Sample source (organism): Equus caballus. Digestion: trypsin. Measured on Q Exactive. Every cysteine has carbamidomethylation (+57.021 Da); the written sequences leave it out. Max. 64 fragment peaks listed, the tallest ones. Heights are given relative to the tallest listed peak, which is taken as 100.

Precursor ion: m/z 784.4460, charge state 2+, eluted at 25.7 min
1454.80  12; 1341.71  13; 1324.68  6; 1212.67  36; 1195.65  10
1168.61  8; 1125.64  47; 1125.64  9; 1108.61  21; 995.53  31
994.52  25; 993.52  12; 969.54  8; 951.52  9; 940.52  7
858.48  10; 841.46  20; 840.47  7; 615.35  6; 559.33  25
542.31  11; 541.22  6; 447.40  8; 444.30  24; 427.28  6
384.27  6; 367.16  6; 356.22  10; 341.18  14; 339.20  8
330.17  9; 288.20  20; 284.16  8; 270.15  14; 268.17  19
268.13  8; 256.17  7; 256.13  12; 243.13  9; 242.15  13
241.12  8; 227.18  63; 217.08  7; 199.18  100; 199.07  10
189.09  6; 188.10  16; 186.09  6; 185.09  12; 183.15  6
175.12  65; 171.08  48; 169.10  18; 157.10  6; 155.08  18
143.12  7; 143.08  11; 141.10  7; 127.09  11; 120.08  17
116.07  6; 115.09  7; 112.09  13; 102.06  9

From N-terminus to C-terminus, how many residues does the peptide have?
Number of residues: 14.

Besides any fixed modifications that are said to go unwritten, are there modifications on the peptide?
No, there is none to report.

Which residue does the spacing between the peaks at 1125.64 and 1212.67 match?
The gap equals 87.03 and corresponds to serine (S), which has a residue mass of 87.03.

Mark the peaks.
175.12	y1 +R
444.30	y3 +IR
559.33	y4 +D
858.48	y7 +ALD
1125.64	y10 +PAV
1212.67	y11 +S
1341.71	y12 +E
1454.80	y13 +L
227.18	b2 +LL
356.22	b3 +E
427.28	y3-NH3
542.31	y4-NH3
840.47	y7-H2O
841.46	y7-NH3
940.52	y8-NH3
1108.61	y10-NH3
1195.65	y11-NH3
1324.68	y12-NH3
199.18	a2
141.10	PA-CO internal
157.10	SP-CO internal
169.10	PA internal
185.09	SP internal
189.09	ES-CO internal
199.07	ES-H2O internal
217.08	ES internal
242.15	AVA internal
243.13	LE internal
256.13	SPA internal
268.17	PAV internal
330.17	LES internal
339.20	PAVA internal
102.06	imm. E
112.09	imm. R-NH3

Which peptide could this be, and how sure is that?
LLESPAVALDDIRR
Estimated probability: 0.99

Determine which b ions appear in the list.
b2 and b3.

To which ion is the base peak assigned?
m/z 199.18 = a2; the first 2 residues (LL), charge 1+, minus CO.